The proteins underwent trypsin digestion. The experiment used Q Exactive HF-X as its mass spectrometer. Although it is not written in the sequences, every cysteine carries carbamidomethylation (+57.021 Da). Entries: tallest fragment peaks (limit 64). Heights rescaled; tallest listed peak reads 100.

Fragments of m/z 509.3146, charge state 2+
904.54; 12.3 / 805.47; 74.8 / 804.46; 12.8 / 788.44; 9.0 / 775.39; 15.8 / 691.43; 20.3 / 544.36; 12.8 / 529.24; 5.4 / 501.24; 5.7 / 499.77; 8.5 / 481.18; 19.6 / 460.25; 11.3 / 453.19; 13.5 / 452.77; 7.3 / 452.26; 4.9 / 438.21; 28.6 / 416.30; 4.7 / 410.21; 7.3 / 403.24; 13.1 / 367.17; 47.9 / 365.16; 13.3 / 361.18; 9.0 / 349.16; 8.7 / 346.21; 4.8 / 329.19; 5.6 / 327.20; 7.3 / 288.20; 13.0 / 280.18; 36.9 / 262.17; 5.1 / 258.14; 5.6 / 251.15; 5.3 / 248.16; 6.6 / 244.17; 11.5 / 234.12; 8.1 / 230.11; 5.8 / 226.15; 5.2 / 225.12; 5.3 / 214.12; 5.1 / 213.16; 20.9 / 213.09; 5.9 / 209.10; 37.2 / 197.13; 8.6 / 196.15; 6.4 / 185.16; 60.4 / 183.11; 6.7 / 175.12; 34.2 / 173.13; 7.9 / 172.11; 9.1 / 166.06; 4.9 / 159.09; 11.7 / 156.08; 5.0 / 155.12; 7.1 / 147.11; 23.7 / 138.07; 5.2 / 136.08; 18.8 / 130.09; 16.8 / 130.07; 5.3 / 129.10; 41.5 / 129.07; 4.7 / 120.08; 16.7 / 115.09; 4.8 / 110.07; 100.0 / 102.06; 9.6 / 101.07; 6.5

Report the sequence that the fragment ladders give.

The precursor m/z of 509.3146 at charge 2+ translates to a neutral mass of 1016.615 Da.

y ions: C-terminus first, starting mass water plus a proton (19.018):
y1 175.12: +156.10 = R
y3 416.30: +241.18 = tentatively K + L/I, order unknown
y4 544.36: +128.06 = Q
y5 691.43: +147.07 = F
y6 805.47: +114.04 = N
y7 904.54: +99.07 = V
From the last y ion to the intact peptide (MH+): 113.08 = L/I

The b series goes from the N-terminus, and its starting value is a proton (1.007):
b2 213.16: +212.15 = tentatively L/I + V, order unknown
b3 327.20: +114.04 = N

Together the steps give LVNFQ<241.18>R, with each open stretch written as its mass. Each L may be isoleucine.

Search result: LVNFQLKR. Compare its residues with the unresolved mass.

LK weighs 241.179, for the gap of 241.18.
Calculated mass 1016.613 Da; observed 1016.615 Da.

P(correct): 0.98
Peak labels: {"805.47": "y6", "185.16": "a2", "175.12": "y1", "213.16": "b2", "691.43": "y5", "120.08": "imm F", "403.24": "y6++", "544.36": "y4", "904.54": "y7", "361.18": "int. VNF", "788.44": "y6-NH3", "327.20": "b3", "452.77": "y7++", "101.07": "imm Q", "346.21": "y5++", "416.30": "y3"}